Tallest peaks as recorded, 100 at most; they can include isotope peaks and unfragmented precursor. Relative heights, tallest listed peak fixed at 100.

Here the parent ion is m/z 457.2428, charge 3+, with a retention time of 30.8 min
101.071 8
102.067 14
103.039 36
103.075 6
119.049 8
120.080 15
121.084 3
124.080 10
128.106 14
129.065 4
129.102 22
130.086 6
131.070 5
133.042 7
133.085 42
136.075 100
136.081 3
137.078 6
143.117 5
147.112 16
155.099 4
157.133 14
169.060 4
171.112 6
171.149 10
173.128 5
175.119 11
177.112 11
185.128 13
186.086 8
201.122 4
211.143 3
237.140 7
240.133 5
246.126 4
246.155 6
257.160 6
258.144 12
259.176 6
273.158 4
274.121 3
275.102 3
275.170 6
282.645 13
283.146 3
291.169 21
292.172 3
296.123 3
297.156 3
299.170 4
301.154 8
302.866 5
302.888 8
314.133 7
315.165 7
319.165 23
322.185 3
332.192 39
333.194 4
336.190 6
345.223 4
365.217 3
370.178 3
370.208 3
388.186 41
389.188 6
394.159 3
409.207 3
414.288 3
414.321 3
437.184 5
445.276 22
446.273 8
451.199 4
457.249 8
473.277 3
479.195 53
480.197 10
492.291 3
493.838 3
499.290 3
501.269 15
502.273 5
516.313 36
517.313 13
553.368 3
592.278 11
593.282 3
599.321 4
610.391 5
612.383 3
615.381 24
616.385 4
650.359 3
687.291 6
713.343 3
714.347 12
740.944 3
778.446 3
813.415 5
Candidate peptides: {"[+42.0106]-LYC[+57.0215]IYVAIGQK": "85%"}
Mods: acetylation on the N-terminus and carbamidomethylation on C3; Theoretical neutral mass: 1368.7112 Da; Precursor mass error: -3.3 ppm; Bonds covered: 9 of 10; Taxon: Mus musculus
Peak assignments: 101.071: imm Q | 128.106: a1 | 129.102: y1-18 | 130.086: y1-17 | 133.042: imm C(cam) | 136.075: imm Y | 137.078: imm Y 13C | 143.117: internal VA-28 | 147.112: y1 | 157.133: internal AI-28 | 171.112: internal VA | 185.128: internal AI | 186.086: internal GQ | 246.126: internal C[+57.0215]I-28 | 257.160: y2-18 | 258.144: y2-17 | 274.121: internal C[+57.0215]I | 275.170: y2 | 291.169: a2 | 292.172: a2 13C | 299.170: internal IGQ | 301.154: b2-18 | 315.165: y3-17 | 319.165: b2 | 332.192: y3 | 333.194: y3 13C | 370.208: internal AIGQ | 437.184: internal YC[+57.0215]I | 445.276: y4 | 451.199: a3 | 479.195: b3 | 480.197: b3 13C | 499.290: y5-17 | 516.313: y5 | 517.313: y5 13C | 592.278: b4 | 593.282: b4 13C | 615.381: y6 | 616.385: y6 13C | 778.446: y7

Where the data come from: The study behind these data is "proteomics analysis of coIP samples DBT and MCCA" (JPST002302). The sample derives from Mus musculus. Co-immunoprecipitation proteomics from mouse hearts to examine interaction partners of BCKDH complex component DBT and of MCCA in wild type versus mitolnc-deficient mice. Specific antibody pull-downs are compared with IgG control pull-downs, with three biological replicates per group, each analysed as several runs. Recorded for this sample: genotype: wild type; treatment: anti-MCCA antibody pull-down. Protease: trypsin. The mass spectrometer used was Q Exactive, with HCD as the fragmentation method.